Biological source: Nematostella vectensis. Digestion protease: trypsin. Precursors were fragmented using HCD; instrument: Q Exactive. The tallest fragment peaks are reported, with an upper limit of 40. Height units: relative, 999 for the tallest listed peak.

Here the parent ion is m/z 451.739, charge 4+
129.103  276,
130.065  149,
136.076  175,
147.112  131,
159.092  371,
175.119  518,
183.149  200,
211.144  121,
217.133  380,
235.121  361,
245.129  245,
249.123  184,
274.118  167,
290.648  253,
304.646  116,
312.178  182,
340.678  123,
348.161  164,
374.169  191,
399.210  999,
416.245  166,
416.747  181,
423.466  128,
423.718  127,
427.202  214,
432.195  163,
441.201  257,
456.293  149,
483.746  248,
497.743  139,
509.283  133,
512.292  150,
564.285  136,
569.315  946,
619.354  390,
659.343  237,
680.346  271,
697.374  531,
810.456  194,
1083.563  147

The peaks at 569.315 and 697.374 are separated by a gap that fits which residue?
Gap of 128.059 observed, consistent with residue mass 128.059 for glutamine (Q).

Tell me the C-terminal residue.
Arginine, symbol R.

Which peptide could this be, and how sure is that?
#1 LPFEPHSWIQGLSHR | 99%

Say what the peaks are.
175.119  y1
312.178  y2
399.210  y3
512.292  y4
569.315  y5
697.374  y6
810.456  y7
1083.563  y9
659.343  y11 2+
564.285  y14 3+
423.466  y14 4+
211.144  b2
497.743  b8 2+
680.346  y6-NH3
340.678  y6-NH3 2+
183.149  a2
217.133  internal PF-CO
235.121  internal PH
245.129  internal PF
274.118  internal SW
374.169  internal PFE
159.092  imm W
423.718  y14 4+ isotope